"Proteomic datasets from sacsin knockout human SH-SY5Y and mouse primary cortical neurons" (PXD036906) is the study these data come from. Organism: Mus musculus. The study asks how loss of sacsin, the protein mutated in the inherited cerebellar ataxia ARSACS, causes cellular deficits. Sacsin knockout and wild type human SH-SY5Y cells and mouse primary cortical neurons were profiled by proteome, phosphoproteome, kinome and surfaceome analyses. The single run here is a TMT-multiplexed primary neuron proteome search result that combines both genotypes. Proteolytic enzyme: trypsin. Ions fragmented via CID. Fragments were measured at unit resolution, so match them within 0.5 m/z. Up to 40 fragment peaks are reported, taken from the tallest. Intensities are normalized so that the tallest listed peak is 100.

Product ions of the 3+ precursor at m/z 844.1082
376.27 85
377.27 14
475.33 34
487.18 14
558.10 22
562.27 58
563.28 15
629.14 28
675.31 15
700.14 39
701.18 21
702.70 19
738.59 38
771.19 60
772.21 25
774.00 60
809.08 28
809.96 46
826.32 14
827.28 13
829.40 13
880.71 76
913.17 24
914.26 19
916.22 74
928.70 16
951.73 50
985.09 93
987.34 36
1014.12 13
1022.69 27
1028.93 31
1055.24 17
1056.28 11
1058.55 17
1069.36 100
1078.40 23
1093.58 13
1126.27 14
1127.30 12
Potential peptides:
1. [Acetyl]-GSSAAAAAAAAAAAAAADSAQWLSVK[TMT6plex] (confidence 0.99)
Precursor error: +0.1 ppm; Intensity explained: 76%; Backbone bonds with an ion: 15 of 25; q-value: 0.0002; Protein match: HECT domain E3 ubiquitin protein ligase 4 (Hectd4, E9Q2E4); Species: Mus musculus
Fragment matches: 376.27 is y1, 475.33 is y2, 562.27 is y3, 675.31 is y4, 702.70 is y11++, 774.00 is y13++, 880.71 is y16++, 916.22 is y17++, 951.73 is y18++, 987.34 is y19++, 1022.69 is y20++, 1058.55 is y21++, 1093.58 is y22++, 487.18 is b6, 558.10 is b7, 629.14 is b8, 700.14 is b9, 913.17 is b12, 1055.24 is b14, 928.70 is b22++, 985.09 is b23++, 1028.93 is b24++, 1078.40 is b25++, 826.32 is b21-H2O++, 771.19 is b10 or b20++, 377.27 is y1 isotope, 563.28 is y3 isotope, 701.18 is b9 isotope, 1056.28 is b14 isotope